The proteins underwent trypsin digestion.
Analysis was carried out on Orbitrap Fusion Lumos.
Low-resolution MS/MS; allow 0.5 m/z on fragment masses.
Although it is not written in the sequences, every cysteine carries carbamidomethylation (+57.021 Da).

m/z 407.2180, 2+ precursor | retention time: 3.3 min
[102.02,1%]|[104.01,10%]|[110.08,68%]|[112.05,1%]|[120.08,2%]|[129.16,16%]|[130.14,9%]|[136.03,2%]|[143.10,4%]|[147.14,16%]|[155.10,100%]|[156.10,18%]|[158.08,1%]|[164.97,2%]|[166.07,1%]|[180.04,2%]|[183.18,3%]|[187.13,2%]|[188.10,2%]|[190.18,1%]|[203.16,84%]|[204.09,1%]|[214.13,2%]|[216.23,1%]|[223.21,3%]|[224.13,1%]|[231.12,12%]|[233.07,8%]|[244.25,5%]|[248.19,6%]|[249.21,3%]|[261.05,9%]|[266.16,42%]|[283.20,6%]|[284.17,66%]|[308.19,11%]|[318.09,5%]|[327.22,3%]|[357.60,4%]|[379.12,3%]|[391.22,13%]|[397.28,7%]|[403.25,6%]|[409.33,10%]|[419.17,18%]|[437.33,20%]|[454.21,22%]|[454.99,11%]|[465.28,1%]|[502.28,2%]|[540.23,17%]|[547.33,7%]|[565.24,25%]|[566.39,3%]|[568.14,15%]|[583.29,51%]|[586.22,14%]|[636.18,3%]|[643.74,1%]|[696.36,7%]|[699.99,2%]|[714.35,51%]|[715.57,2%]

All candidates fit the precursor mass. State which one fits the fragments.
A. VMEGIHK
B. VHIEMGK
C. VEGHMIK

A.

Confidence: 0.99
Identified fragments:
a2: 203.16
imm. H: 110.08
y2: 284.17
y5: 583.29
y6: 714.35
y2-H2O: 266.16
y5-H2O: 565.24
y4: 454.21
y4-NH3: 437.33
y1: 147.14
y1-H2O: 129.16
b2: 231.12
imm. M: 104.01
y6-H2O: 696.36
y3: 397.28
y5-H2O++: 283.20
y6++: 357.60
y5-H2O 13C: 566.39
a5: 502.28